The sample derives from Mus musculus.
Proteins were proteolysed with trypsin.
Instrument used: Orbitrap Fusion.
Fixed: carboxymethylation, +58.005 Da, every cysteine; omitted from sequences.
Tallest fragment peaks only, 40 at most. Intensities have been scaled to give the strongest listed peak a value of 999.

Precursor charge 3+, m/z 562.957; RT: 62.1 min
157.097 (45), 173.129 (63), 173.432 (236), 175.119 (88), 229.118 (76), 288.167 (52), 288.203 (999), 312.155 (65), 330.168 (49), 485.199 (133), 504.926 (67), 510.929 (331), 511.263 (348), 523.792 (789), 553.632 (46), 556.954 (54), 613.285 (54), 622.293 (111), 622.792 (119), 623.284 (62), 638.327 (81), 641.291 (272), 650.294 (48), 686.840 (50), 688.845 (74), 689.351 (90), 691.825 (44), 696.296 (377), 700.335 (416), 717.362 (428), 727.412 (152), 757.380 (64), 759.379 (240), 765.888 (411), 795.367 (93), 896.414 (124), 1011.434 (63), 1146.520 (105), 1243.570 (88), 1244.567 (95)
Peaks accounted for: 175.12 [y1 +R]; 288.20 [y2 +L]; 727.41 [y6]; 523.79 [y8(2+) +YR]; 638.33 [y10(2+) +ND]; 688.85 [y11(2+) +T]; 717.36 [y12(2+) +G]; 765.89 [y13(2+) +P]; 510.93 [y13(3+)]; 157.10 [b1 +(+27.99)-K]; 641.29 [b6]; 700.34 [b12(2+)]; 757.38 [y13-NH3(2+)]; 623.28 [b6-H2O]; 691.83 [b12-NH3(2+)]; 556.95 [parent-H2O(3+)]; 229.12 [int. DL]; 485.20 [int. PGTND]; 511.26 [y13(3+) isotope]; 689.35 [y11(2+) isotope]
Peptide call: (+27.99)-KPGTNDYRPVQDLR (0.90)
Modified residues: formylation on the N-terminus
Bonds covered: 8 of 13
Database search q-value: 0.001
Neutral mass: 1685.849 Da
Order not shown by the fragments: N5-D6, Y7-R8, P9-D12